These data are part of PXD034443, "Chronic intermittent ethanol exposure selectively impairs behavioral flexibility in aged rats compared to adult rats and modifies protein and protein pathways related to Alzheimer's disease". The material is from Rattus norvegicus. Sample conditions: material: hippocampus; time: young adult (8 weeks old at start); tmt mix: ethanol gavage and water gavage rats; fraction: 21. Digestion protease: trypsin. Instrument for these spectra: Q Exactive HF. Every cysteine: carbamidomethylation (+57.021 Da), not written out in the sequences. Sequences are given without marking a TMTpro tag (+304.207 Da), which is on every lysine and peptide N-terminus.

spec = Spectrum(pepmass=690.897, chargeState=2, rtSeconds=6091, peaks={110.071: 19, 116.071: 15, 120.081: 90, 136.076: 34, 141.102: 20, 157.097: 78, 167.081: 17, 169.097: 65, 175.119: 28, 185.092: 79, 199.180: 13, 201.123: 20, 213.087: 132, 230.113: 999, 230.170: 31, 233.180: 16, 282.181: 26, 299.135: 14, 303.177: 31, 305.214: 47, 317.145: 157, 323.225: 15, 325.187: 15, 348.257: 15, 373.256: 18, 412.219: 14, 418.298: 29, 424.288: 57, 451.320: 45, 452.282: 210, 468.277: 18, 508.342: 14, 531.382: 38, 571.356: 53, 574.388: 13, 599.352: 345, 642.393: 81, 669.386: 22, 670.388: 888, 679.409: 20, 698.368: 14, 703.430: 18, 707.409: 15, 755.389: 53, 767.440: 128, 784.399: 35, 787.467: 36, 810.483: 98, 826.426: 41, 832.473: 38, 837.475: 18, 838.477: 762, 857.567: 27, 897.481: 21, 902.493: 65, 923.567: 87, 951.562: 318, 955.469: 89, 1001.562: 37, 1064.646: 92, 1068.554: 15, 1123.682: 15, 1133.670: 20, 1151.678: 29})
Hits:
1. FFAPAILSPN: 99%
Modified residues: only the fixed ones
Molecular formula: C61[13C]7H102N12[15N]2O16
Calculated mass: 1379.7774 Da
Explained intensity: 84%
Bonds covered: 8 of 9
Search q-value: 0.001
From protein: Ras GTPase-activating protein 3 (Rasa3, Q9QYJ2)
Residues: 486-495
Measured neutral mass: 1379.779 Da
Fragment assignments:
  120.081 imm(F)
  141.102 int. AP-CO
  157.097 int. SP-CO
  167.081 int. SP-H2O
  169.097 int. AP
  185.092 int. SP
  201.123 int. LS
  213.087 y2-NH3
  230.113 y2
  282.181 int. PAI
  299.135 y3-H2O
  305.214 intact tag
  317.145 y3
  412.219 y4-H2O
  424.288 a1
  452.282 b1
  571.356 a2
  599.352 b2
  642.393 a3
  670.388 b3
  767.440 b4
  810.483 a5
  838.477 b5
  923.567 a6
  951.562 b6
  1064.646 b7
  1123.682 a8
  1133.670 b8-H2O
  1151.678 b8